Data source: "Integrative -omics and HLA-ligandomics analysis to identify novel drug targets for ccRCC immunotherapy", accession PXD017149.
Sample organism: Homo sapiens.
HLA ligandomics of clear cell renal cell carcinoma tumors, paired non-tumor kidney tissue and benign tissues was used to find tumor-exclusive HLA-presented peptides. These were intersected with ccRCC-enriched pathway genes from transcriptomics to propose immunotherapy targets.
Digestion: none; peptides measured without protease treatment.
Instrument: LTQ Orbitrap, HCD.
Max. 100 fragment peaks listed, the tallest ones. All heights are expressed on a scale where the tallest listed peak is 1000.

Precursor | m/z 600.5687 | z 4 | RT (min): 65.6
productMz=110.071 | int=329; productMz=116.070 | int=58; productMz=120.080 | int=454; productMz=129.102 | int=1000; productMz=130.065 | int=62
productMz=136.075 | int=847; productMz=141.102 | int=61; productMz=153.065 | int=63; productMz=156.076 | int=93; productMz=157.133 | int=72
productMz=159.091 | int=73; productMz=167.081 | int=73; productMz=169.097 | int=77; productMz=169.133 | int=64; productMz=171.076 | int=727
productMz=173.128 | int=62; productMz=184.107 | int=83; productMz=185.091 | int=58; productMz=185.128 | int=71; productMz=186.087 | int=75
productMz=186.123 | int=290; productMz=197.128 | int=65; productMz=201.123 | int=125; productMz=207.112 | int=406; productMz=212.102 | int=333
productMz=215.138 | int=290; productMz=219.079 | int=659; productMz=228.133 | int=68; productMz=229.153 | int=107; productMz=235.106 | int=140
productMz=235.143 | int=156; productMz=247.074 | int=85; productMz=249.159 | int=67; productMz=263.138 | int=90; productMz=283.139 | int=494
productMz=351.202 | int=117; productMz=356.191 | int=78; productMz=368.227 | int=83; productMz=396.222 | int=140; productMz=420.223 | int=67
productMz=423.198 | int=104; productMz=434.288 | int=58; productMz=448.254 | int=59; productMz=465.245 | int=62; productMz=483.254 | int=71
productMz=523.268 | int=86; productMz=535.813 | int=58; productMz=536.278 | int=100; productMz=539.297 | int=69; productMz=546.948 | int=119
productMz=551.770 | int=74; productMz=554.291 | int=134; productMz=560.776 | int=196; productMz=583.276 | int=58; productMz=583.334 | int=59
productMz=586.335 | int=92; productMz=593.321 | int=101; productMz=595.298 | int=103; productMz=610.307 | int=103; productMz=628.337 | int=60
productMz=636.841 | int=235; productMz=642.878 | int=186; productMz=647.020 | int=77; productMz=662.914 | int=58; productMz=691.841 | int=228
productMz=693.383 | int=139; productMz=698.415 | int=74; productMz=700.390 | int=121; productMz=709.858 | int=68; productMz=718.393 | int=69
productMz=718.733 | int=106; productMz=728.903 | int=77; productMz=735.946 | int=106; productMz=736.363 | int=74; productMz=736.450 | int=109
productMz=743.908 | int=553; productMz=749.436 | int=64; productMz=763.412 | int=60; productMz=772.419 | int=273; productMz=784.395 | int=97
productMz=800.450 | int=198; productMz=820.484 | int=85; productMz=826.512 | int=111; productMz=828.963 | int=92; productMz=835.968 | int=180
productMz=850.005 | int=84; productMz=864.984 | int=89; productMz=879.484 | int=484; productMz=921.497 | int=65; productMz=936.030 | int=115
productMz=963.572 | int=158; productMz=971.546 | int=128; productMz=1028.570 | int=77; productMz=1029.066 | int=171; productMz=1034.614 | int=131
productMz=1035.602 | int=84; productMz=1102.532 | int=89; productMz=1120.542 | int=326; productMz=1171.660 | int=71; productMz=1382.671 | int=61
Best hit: DMPNALSALSDLHAHKLRVDPV
Chance of being right: 0.99
Other candidates: n/a
Theoretical neutral mass: 2398.2427 Da
Share of listed intensity explained: 34%
Backbone bonds with an ion: 16 of 21
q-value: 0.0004
From protein: Hemoglobin subunit alpha (HBA1, P69905)
Protein's organism: Homo sapiens
Order taken from the database: D1-M2, L17-D20, P21-V22
Ion assignments:
ion	m/z
imm(H)	110.07
y_2-H2O	197.13
y_2	215.14
a_2	219.08
b_2	247.07
int(PNA)	283.14
int(PNAL)	396.22
int(PNALS)	483.25
int(PNALSA)	554.29
y_10²⁺	586.34
y_11²⁺	642.88
y_6	698.42
y_12²⁺	700.39
y_20³⁺	718.39
y_20³⁺ iso1	718.73
y_13²⁺	743.91
y_14²⁺	800.45
y_7	826.51
y_15²⁺	835.97
y_16²⁺	879.48
y_17²⁺	936.03
y_8	963.57
y_18²⁺	971.55
y_19²⁺	1028.57
y_19²⁺ iso1	1029.07
y_9	1034.61
y_10	1171.66